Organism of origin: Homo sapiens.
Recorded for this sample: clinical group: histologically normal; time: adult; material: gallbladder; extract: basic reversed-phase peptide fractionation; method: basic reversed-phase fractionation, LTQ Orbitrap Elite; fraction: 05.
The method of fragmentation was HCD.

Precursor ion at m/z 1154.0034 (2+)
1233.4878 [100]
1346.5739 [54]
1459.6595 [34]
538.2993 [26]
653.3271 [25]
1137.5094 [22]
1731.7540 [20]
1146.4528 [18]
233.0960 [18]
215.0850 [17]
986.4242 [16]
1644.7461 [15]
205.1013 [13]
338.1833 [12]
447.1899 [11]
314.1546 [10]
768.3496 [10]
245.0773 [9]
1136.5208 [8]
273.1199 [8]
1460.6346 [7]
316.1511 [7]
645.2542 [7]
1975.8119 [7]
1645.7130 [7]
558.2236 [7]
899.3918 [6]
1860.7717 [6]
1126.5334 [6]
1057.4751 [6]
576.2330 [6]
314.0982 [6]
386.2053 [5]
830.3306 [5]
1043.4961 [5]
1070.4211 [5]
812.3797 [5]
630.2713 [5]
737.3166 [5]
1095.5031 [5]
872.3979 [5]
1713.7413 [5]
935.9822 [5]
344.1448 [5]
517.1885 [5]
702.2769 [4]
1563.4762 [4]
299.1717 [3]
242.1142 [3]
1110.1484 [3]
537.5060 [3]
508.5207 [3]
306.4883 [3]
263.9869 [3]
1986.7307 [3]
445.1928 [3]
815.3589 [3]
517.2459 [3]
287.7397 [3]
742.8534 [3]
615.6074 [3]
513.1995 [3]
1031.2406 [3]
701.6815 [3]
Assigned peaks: 338.1833 (y2), 538.2993 (y4), 653.3271 (y5), 768.3496 (y6), 899.3918 (y7), 986.4242 (y8), 1146.4528 (y9), 1233.4878 (y10), 1346.5739 (y11), 1459.6595 (y12), 1644.7461 (y14), 1731.7540 (y15), 1975.8119 (y17), 233.0960 (b2), 447.1899 (b4), 576.2330 (b5), 1713.7413 (y15-H2O), 215.0850 (b2-H2O), 314.1546 (b3-H2O), 558.2236 (b5-H2O), 645.2542 (b6-H2O), 702.2769 (b7-H2O), 830.3306 (b8-H2O), 1057.4751 (b10-NH3), 205.1013 (a2), 245.0773 (int. DE), 273.1199 (int. SGQ), 299.1717 (int. GQL), 316.1511 (int. TVD), 344.1448 (int. VDE), 386.2053 (int. SGQL), 445.1928 (int. TVDE)
Rank 1: MTVDESGQLISC[+57.0215]SMDDTVRY, probability 99%
Modifications: carbamidomethylation on C12; Formula: C93H151N25O37S3; Calculated mass: 2305.9865 Da; Bonds covered: 15 of 19; Source protein: WD repeat-containing protein 1 (WDR1, O75083); Location: 371-390; Protein's organism: Homo sapiens; Stretches of unproven order: M1-T2, G7-Q8, T17-V18, R19-Y20